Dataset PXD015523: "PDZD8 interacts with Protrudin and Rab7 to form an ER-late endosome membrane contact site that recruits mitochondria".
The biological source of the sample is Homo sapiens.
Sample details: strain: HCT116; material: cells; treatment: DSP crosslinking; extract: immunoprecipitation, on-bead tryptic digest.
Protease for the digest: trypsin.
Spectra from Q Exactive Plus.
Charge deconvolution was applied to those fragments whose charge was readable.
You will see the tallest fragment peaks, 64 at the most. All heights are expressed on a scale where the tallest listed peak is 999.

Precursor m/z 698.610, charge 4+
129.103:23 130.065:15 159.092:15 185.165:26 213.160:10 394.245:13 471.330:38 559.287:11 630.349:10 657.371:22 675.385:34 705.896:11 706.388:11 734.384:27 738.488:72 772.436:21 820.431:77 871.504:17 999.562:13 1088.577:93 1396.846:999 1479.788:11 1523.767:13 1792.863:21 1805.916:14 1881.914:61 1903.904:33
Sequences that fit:
- KPPAPPSPVQSQS(ph)PSTNWSPAVPVKK (60%)
- KPPAPPSPVQSQSPSTNWS(ph)PAVPVKK (10%)
- KPPAPPSPVQS(ph)QSPSTNWSPAVPVKK (10%)
- KPPAPPSPVQSQSPS(ph)TNWSPAVPVKK (5%)
The site of the modification is ambiguous.
Organism: Homo sapiens
Neutral mass: 2790.411 Da
Ions assigned (first sequence):
471.330	y4
738.488	y7 +PAV
657.371	y12^2
705.896	y13^2 +P
1792.863	y16 +SQS(ph)
394.245	b4
675.385	b7 +PPS
772.436	b8 +P
871.504	b9 +V
999.562	b10 +Q
129.103	y1-H2O
1479.788	y14-H3PO4
1903.904	y17-NH3
734.384	b15-H3PO4^2
159.092	imm(W)